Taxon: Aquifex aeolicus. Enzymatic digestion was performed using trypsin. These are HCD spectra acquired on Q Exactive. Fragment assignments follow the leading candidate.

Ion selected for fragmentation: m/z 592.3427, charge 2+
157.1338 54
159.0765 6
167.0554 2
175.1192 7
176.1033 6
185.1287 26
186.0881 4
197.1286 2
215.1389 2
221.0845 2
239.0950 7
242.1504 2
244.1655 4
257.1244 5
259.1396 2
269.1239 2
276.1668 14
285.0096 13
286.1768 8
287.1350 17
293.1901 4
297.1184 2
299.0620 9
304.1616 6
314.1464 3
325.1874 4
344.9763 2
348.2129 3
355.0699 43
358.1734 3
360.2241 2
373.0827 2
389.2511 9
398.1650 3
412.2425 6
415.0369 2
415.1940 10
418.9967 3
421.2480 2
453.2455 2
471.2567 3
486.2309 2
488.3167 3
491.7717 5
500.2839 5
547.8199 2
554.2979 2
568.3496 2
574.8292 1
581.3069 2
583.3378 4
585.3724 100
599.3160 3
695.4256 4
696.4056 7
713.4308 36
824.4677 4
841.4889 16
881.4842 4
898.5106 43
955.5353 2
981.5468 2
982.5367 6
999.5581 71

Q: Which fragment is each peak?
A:
y(1) +R: 175.1192
y(2) +T: 276.1668
y(3) +I: 389.2511
y(4) +V: 488.3167
y(5) +P: 585.3724
y(5)++: 293.1901
y(6) +Q: 713.4308
y(7) +Q: 841.4889
y(7)++: 421.2480
y(8) +G: 898.5106
y(9) +T: 999.5581
y(9)++: 500.2839
b(2) +AI: 185.1287
b(3) +T: 286.1768
b(5) +GQ: 471.2567
b(6) +Q: 599.3160
y(2)-NH3: 259.1396
y(5)-NH3: 568.3496
y(6)-H2O: 695.4256
y(6)-NH3: 696.4056
y(6)-H2O++: 348.2129
y(7)-NH3: 824.4677
y(7)-H2O++: 412.2425
y(8)-NH3: 881.4842
y(9)-H2O: 981.5468
y(9)-NH3: 982.5367
y(9)-NH3++: 491.7717
y(10)-H2O++: 547.8199
b(4)-H2O: 325.1874
b(5)-H2O: 453.2455
b(6)-H2O: 581.3069
a(2): 157.1338
p-H2O++: 583.3378
TG internal: 159.0765
GQ internal: 186.0881
PV internal: 197.1286
IT internal: 215.1389
QQ internal: 257.1244
TGQ-H2O internal: 269.1239
TGQ internal: 287.1350
GQQ internal: 314.1464
TGQQ internal: 415.1940

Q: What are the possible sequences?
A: AITGQQPVITR - 99%

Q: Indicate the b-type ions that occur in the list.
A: b2, b3, b5 and b6.

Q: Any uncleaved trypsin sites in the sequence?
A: None.

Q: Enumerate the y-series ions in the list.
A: y1, y2, y3, y4, y5, y6, y7, y8 and y9.